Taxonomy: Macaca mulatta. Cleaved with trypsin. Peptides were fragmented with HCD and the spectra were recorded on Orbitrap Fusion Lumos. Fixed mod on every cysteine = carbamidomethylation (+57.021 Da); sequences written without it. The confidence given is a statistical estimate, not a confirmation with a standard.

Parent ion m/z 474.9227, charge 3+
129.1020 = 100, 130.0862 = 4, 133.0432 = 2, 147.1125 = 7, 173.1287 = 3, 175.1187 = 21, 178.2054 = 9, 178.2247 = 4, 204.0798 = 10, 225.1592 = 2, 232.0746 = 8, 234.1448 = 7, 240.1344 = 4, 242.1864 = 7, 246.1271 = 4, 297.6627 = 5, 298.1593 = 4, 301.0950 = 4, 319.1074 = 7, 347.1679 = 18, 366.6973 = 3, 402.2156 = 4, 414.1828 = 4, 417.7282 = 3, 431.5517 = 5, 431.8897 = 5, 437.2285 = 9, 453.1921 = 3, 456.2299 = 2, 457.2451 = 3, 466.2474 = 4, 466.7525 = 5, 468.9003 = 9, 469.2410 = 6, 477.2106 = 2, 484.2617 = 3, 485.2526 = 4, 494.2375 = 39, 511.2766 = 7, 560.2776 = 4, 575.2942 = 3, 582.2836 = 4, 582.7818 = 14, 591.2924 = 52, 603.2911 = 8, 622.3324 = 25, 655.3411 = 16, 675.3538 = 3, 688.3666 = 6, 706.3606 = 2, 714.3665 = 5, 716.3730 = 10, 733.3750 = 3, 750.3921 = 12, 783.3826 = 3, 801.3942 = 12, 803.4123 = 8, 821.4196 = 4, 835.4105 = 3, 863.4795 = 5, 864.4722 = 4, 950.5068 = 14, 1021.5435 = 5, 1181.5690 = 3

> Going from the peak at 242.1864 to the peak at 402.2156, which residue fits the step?
A difference of 160.0292 is observed; it matches cysteine (C) with carbamidomethylation, residue mass 160.0306.

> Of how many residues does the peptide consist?
It has 12 residues.

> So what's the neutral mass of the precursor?
The calculation (m/z − 1.00728) × 3 returns 1421.746 Da.

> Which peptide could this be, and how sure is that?
LKCASLQKFGDR
Reliability: 0.99

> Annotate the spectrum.
133.0432 (immonium C(cam)); 175.1187 (y1); 204.0798 (int(CA-CO)); 225.1592 (b2-NH3); 232.0746 (int(CA)); 242.1864 (b2); 301.0950 (int(CAS-H2O)); 319.1074 (int(CAS)); 347.1679 (y3); 366.6973 (y6-H2O^2+); 402.2156 (b3); 437.2285 (y11^3+); 456.2299 (b4-NH3); 466.7525 (y8-H2O^2+); 469.2410 (prec-NH3^3+); 477.2106 (y4-NH3); 494.2375 (y4); 511.2766 (y9^2+); 582.2836 (y10-H2O^2+); 582.7818 (y10-NH3^2+); 591.2924 (y10^2+); 622.3324 (y5); 655.3411 (y11^2+); 750.3921 (y6); 863.4795 (y7); 950.5068 (y8); 1021.5435 (y9); 1181.5690 (y10)